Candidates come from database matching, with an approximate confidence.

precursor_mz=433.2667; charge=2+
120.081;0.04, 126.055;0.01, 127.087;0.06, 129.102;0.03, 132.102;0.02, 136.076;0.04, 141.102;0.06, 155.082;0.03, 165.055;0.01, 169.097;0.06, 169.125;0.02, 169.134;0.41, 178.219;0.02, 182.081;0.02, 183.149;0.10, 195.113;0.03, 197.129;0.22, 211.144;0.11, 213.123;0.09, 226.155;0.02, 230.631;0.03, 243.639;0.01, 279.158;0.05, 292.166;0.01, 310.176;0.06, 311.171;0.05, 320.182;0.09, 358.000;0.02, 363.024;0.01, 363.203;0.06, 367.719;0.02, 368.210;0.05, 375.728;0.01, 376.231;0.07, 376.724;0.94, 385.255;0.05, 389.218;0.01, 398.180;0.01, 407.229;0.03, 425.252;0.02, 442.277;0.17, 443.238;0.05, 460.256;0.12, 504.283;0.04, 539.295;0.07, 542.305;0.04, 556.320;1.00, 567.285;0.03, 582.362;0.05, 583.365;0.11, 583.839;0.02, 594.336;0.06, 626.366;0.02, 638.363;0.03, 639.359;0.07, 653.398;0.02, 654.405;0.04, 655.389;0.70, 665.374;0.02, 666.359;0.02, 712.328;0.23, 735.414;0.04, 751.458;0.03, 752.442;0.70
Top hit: IPVNGPRL
Chance of being right: 0.99
Mods: none
Molecular formula: C39H68N12O10
Theoretical neutral mass: 864.5181 Da
Share of listed intensity explained: 72%
Cleavages seen: 6 of 7
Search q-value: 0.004
Taxon: Homo sapiens
Measured neutral mass: 864.519 Da
Residues whose order the peaks leave open: P6-R7
What each peak is: 127.087 = int GP-CO, 132.102 = y1, 155.082 = int GP, 169.134 = int PV-CO, 183.149 = a2, 197.129 = int PV, 211.144 = b2, 311.171 = int PVN, 367.719 = b7^2+, 368.210 = y7-NH3^2+, 376.724 = y7^2+, 385.255 = y3, 407.229 = b4-NH3, 425.252 = y4-NH3, 442.277 = y4, 539.295 = y5-NH3, 556.320 = y5, 638.363 = y6-NH3, 655.389 = y6, 735.414 = y7-NH3, 752.442 = y7

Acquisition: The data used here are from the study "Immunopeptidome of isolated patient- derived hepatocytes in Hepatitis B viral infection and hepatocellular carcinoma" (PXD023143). Species: Homo sapiens. Recorded for this sample: extract: HLA-I bound peptides (immunoprecipitation). The analysis was done without digesting the sample with a protease. Spectra were acquired by HCD fragmentation; the instrument was Orbitrap Fusion Lumos.